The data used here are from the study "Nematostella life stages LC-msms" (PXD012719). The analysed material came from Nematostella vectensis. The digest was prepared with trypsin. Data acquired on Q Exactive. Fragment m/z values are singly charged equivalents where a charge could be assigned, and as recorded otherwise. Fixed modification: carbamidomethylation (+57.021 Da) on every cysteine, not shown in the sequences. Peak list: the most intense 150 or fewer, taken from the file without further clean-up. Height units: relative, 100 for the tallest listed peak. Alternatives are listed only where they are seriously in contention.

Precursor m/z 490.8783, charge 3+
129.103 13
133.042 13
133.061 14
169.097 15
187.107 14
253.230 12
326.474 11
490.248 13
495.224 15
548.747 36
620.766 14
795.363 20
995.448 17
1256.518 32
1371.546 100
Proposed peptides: {"VDCTEAGKDTCSK": 0.99}
Share of listed intensity explained: 77%
Bonds covered: 6 of 12
From protein: Protein disulfide-isomerase (NEMVEDRAFT_v1g218982, A7SXD7)
Precursor neutral mass: 1469.613 Da
Marked peaks: 129.103: y1-H2O, 133.042: immonium C(cam), 187.107: a2, 495.224: y4, 548.747: y10++, 795.363: y7, 995.448: y9, 1256.518: y11, 1371.546: y12